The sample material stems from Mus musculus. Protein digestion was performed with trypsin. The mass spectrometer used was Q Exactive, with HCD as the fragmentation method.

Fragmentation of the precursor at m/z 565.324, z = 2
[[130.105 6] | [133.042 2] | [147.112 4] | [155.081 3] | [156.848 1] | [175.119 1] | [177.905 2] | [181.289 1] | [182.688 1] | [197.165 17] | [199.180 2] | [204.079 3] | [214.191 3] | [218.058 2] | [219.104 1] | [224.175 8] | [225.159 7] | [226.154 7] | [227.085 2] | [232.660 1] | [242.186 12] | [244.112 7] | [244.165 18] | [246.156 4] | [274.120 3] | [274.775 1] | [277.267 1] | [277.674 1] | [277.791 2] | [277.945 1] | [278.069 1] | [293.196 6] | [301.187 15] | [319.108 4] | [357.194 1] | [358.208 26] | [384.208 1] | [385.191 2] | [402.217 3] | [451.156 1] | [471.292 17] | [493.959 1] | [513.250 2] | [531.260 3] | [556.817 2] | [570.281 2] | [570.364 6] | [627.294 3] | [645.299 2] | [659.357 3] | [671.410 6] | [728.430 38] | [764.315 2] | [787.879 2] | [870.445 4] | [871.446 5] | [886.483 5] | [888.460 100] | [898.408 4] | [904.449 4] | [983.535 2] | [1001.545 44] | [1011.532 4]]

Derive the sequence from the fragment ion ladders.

The precursor ion (m/z 565.324, charge 2+) has a neutral mass of 1128.633 Da.

Starting from water plus a proton (19.018), the y series reads from the C-terminus:
y1 147.112: +128.094 = K
y2 244.165: +97.053 = P
y3 301.187: +57.022 = G
y4 358.208: +57.021 = G
y5 471.292: +113.084 = L/I
y6 570.364: +99.072 = V
y7 671.410: +101.046 = T
y8 728.430: +57.020 = G
y9 888.460: +160.030 = C(+57.02)
y10 1001.545: +113.085 = L/I
MH+ exceeds the last y ion by 128.10, corresponding to K

b series read N-terminus first; origin at a proton (1.007):
b2 242.186: +241.179 = tentatively K + L/I, order unknown
b3 402.217: +160.031 = C(+57.02)
b ion 659.357: +257.140 = tentatively E + K, or R + T, order unknown
b ion 886.483: +227.126 = tentatively A + R, or L/I + N, or Q + V, order unknown
b ion 983.535: +97.052 = P
Going from the last b ion to the whole peptide (MH+ minus water): 128.10 = K

The match is the peptide KLC[+57.0215]GTVLGGPK. Its calculated mass is 1128.633 Da. Note that the steps do not separate L from I.

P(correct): 99%
Fragment annotation: [(133.042, "imm(C(cam))"), (147.112, "y1"), (155.081, "int. GP"), (214.191, "a2"), (218.058, "int. C[+57.0215]G"), (224.175, "b2-H2O"), (225.159, "b2-NH3"), (226.154, "y2-H2O"), (242.186, "b2"), (244.165, "y2"), (274.120, "int. LC[+57.0215]"), (301.187, "y3"), (319.108, "int. C[+57.0215]GT"), (358.208, "y4"), (384.208, "b3-H2O"), (385.191, "b3-NH3"), (402.217, "b3"), (471.292, "y5"), (570.364, "y6"), (659.357, "b6"), (671.410, "y7"), (728.430, "y8"), (870.445, "y9-H2O"), (886.483, "b9"), (888.460, "y9"), (983.535, "b10"), (1001.545, "y10")]